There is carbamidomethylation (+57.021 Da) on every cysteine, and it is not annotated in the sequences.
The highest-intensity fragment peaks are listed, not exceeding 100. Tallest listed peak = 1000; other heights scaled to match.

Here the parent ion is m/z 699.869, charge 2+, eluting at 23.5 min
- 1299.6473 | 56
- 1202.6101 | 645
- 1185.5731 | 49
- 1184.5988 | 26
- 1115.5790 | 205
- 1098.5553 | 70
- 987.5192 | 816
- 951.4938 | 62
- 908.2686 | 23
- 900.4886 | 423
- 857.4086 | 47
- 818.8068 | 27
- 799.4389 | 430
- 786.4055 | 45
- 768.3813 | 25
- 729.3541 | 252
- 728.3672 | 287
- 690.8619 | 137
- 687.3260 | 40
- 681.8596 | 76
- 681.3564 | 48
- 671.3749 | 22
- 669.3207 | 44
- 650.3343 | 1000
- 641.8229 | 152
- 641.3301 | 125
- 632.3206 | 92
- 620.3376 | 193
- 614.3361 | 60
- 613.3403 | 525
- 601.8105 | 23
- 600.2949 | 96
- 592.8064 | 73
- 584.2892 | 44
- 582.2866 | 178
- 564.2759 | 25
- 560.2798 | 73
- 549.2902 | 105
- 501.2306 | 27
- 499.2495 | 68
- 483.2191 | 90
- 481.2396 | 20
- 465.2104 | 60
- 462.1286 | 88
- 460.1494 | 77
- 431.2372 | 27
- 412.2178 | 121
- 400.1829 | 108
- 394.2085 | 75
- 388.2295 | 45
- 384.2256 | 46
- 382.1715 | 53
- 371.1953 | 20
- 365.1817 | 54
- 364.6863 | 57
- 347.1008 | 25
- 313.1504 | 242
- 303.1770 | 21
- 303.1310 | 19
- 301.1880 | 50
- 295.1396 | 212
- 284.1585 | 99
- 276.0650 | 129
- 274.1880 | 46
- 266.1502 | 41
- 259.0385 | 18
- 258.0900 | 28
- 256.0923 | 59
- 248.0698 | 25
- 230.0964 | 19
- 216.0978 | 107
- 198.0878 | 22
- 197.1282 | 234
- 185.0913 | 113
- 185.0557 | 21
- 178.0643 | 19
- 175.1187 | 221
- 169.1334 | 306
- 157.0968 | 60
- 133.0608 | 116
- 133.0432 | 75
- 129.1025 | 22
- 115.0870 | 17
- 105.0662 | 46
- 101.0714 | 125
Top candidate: VPSQSTVSPQNVR
P(correct): 99%
Elemental formula: C58H99N19O21; Theoretical neutral mass: 1397.7263 Da; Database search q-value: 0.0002; Observed mass: 1397.723 Da; Residues whose order the peaks leave open: V7-S8, P9-Q10
Peak assignments: imm Q = 101.0714, PS-CO internal = 157.0968, a2 = 169.1334, y1 = 175.1187, PS internal = 185.0913, b2 = 197.1282, SQ-H2O internal = 198.0878, SQ internal = 216.0978, b3-H2O = 266.1502, y2 = 274.1880, b3 = 284.1585, PSQ-H2O internal = 295.1396, SQS internal = 303.1310, PSQ internal = 313.1504, a4 = 384.2256, y3 = 388.2295, b4-H2O = 394.2085, PSQS internal = 400.1829, b4 = 412.2178, b5-H2O = 481.2396, b5 = 499.2495, PSQST internal = 501.2306, y10-H2O^2+ = 549.2902, b6-H2O = 582.2866, y11-H2O^2+ = 592.8064, b6 = 600.2949, y11^2+ = 601.8105, y5 = 613.3403, y12-H2O^2+ = 641.3301, y12-NH3^2+ = 641.8229, y12^2+ = 650.3343, b7-H2O = 681.3564, prec-H2O^2+ = 690.8619, b8-H2O = 768.3813, y7 = 799.4389, y8 = 900.4886, y9 = 987.5192, y10-NH3 = 1098.5553, y10 = 1115.5790, y11-H2O = 1184.5988, y11-NH3 = 1185.5731, y11 = 1202.6101
Likely interfering peptide: DCADPCSDCCQPAEQQR/3 at m/z 699.59, with b2 = 276.0650, y2 = 303.1770, b3 = 347.1008, y3 = 431.2372, b4 = 462.1286, y4 = 560.2798, y6 = 728.3672

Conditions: Species: Toxoplasma gondii RH. Recorded for this sample: strain: RH Δku80 TATi; material: tachyzoites; treatment: biotin; dose: 150 µM; time: 24 h; medium: ED1 medium in human foreskin fibroblasts; extract: streptavidin pulldown. Enzyme used for proteolysis: trypsin. The peptides were measured on Q Exactive.